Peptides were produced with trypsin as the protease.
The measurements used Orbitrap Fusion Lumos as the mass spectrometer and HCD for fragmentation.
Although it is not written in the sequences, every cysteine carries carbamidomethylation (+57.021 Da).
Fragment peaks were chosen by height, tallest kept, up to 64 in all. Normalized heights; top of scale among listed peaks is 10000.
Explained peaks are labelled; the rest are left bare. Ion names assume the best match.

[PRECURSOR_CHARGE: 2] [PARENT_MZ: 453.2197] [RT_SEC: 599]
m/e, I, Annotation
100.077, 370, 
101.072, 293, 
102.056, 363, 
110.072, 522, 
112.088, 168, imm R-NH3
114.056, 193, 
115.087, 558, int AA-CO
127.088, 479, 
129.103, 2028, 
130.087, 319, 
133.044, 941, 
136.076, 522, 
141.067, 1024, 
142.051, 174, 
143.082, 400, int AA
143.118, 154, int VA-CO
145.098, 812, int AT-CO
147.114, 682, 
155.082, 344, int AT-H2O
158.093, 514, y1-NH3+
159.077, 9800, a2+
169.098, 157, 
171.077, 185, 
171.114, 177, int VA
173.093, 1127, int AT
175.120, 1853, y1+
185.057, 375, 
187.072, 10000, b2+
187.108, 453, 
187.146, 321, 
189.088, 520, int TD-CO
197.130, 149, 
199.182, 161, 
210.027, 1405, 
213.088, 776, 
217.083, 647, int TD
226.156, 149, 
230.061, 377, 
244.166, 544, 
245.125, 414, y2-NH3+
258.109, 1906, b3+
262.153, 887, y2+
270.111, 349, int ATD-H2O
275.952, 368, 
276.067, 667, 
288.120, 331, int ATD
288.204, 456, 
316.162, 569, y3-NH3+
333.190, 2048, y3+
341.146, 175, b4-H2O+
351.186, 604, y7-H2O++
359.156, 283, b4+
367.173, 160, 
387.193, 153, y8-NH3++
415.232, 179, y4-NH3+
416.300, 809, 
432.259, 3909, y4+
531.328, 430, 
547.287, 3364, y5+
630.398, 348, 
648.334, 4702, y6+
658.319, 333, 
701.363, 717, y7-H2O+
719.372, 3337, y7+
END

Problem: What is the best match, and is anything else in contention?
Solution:
#1 DAATDVASR | 99%